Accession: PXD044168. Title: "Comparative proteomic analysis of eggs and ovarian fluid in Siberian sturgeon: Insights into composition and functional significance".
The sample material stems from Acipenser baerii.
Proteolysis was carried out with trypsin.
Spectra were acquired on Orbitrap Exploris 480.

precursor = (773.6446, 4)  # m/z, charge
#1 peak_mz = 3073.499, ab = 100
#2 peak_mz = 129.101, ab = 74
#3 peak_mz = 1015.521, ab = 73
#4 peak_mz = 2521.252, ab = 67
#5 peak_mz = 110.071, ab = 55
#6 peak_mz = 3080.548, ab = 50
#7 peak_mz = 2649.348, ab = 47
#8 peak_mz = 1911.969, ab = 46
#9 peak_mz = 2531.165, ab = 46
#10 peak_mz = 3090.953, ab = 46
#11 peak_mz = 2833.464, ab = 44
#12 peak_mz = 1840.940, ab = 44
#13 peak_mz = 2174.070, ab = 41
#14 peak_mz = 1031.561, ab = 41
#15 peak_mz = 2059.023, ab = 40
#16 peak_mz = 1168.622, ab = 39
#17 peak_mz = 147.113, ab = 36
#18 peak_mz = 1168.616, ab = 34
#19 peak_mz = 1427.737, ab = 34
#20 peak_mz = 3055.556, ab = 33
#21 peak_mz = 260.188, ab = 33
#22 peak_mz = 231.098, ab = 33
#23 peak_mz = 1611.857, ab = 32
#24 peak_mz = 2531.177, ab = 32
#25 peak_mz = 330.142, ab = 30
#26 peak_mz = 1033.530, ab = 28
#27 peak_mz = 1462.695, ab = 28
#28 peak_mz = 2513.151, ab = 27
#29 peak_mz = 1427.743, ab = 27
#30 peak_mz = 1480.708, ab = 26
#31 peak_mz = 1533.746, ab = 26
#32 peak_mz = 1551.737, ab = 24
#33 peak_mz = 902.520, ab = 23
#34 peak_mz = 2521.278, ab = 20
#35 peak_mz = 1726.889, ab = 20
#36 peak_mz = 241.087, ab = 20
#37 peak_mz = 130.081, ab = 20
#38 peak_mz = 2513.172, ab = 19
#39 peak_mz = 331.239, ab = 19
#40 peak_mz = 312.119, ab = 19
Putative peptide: EEALKPLHDFANDAISTAHEEETVLALK (confidence 0.99)
Elemental formula: C136H215N35O47; Calculated monoisotopic mass: 3090.5510 Da; Precursor error: -0.5 ppm; Protein match: Vitellogenin (EOD39_13742, A0A662YPA3)
Annotated peaks: 147.113 y1, 902.520 y8, 1031.561 y9, 1168.622 y10, 1427.737 y13, 1611.857 y15, 1726.889 y16, 1840.940 y17, 1911.969 y18, 2059.023 y19, 2174.070 y20, 2521.252 y23, 2649.348 y24, 2833.464 y26, 1033.530 b9, 1480.708 b13, 1551.737 b14, 129.101 y1-H2O, 312.119 b3-H2O, 1015.521 b9-H2O, 1462.695 b13-H2O, 1533.746 b14-H2O, 2531.165 b23-H2O, 231.098 a2, 110.071 immonium H